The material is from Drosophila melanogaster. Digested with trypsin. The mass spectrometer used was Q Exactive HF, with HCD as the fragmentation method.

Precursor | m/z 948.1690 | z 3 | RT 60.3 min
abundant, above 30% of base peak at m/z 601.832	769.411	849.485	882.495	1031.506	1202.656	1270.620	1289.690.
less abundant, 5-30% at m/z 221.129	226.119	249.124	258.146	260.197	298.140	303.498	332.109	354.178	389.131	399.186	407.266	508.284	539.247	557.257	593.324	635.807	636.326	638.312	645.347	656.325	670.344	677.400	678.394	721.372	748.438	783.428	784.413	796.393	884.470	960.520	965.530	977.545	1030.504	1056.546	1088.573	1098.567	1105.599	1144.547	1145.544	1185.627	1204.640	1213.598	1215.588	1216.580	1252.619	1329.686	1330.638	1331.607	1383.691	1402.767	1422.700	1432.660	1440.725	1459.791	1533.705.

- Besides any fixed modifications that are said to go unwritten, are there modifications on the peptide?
  No modification to report.

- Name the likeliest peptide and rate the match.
  VPAETSAIITDDGIGISPQQTAGNVFLK 98%

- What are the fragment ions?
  {"y2+": 260.197, "y3+": 407.266, "y6+": 677.400, "y7+": 748.438, "y8+": 849.485, "y9+": 977.545, "y10+": 1105.599, "y11+": 1202.656, "y11++": 601.832, "y12+": 1289.690, "y12++": 645.347, "y13+": 1402.767, "y14+": 1459.791, "b7+": 656.325, "b8+": 769.411, "b9+": 882.495, "b11+": 1098.567, "b12+": 1213.598, "b13+": 1270.620, "b14+": 1383.691, "b15+": 1440.725, "y9-NH3+": 960.520, "y10-NH3+": 1088.573, "y11-NH3+": 1185.627, "y11-NH3++": 593.324, "b7-H2O+": 638.312, "b10-H2O+": 965.530, "b13-H2O+": 1252.619, "internal PQ": 226.119, "internal GIS": 258.146, "internal PAE": 298.140, "internal TDD": 332.109, "internal PQQ": 354.178, "internal TDDG": 389.131, "internal PAET": 399.186, "internal PAETSA": 557.257}

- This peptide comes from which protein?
  Ubiquitin-fold modifier 1 (Ufm1, A8DYH2), residues 42 to 69.

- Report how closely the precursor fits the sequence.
  +3.2 ppm, based on a calculated m/z of 948.1659.